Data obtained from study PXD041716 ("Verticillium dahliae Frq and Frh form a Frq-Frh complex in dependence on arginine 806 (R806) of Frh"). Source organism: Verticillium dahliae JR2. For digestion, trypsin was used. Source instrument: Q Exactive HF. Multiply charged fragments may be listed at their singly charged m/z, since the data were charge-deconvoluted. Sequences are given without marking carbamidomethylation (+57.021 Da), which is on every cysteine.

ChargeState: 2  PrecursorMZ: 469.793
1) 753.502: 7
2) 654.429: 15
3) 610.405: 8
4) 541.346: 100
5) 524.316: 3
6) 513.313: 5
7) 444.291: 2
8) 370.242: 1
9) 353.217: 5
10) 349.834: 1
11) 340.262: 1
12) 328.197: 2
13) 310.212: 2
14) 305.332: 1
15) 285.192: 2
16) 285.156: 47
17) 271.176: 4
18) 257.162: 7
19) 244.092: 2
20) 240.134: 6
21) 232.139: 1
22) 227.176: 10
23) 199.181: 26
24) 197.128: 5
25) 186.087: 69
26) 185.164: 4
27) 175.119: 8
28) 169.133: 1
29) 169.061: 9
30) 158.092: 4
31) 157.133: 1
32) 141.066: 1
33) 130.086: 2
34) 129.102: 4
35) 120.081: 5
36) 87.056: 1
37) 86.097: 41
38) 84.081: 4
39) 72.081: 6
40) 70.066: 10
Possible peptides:
  ANVIPVIGR: firm
Formula: C42H75N13O11; Theoretical neutral mass: 937.5709 Da; Matched intensity: 79%; Bonds covered: 6 of 8; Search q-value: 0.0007
Fragment assignments: {"imm P": 70.066, "imm V": 72.081, "imm L/I": 86.097, "imm N": 87.056, "a2": 158.092, "b2-NH3": 169.061, "PV-CO internal": 169.133, "y1": 175.119, "b2": 186.087, "PV internal": 197.128, "y2": 232.139, "a3": 257.162, "y5^2": 271.176, "b3": 285.156, "VIP internal": 310.212, "y3-NH3": 328.197, "y4": 444.291, "y5-NH3": 524.316, "y5": 541.346, "y6": 654.429, "y7": 753.502}